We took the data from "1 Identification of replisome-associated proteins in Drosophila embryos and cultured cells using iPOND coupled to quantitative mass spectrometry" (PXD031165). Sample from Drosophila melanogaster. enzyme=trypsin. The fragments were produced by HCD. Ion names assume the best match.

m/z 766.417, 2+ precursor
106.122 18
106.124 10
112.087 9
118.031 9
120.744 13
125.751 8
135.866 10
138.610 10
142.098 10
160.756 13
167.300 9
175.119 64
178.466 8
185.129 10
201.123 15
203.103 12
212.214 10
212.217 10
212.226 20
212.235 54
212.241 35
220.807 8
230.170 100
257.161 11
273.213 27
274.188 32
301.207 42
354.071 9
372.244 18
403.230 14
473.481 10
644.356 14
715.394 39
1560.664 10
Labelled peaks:
y1: 175.12
y2: 274.19
y3: 403.23
b1: 301.21
b2: 372.24
b5: 644.36
b6: 715.39
y2-NH3: 257.16
a1: 273.21
imm(R-NH3): 112.09
tag ion: 230.17
Interpretation: (+229.16)-AAQGSALATEEVR
How sure: 99%
Not ruled out: n/a
Modifications: a TMT 6/10/11-plex tag on the N-terminus
Monoisotopic mass: 1530.8205 Da
Intensity explained: 53%
Species: Drosophila melanogaster